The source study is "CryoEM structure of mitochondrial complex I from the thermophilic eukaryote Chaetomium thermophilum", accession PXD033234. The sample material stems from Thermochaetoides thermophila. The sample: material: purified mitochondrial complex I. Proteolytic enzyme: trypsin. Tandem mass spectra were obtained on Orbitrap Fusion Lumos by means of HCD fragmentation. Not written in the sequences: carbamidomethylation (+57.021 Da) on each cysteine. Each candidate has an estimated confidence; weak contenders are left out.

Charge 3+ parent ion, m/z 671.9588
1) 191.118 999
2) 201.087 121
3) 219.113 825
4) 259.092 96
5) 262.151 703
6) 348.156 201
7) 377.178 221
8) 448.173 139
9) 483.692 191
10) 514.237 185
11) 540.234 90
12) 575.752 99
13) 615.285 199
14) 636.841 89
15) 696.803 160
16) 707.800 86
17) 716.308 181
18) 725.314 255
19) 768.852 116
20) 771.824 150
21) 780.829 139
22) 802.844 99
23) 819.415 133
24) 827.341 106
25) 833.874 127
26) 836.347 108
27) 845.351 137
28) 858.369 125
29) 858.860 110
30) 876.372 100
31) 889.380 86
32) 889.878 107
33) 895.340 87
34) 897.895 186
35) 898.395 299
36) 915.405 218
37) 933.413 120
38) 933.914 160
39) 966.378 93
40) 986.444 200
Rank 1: FAEETGGQALAGGWTHDSR, carrying an aluminium ion in place of three protons (+23.958 Da) at an undetermined site - probable
Protein: NADH dehydrogenase [ubiquinone] flavoprotein 1, mitochondrial (CTHT_0040970, G0SA46); Protein positions: 479-497; Species: Chaetomium thermophilum; Measured neutral mass: 2012.855 Da
Annotated peaks:
a2	191.118
internal-AE	201.087
b2	219.113
y2	262.151
b3	348.156
y3	377.178
y4	514.237
y5	615.285
y17-H2O++	889.380
y17-H2O++ iso1	889.878
y8	915.405
y9	986.444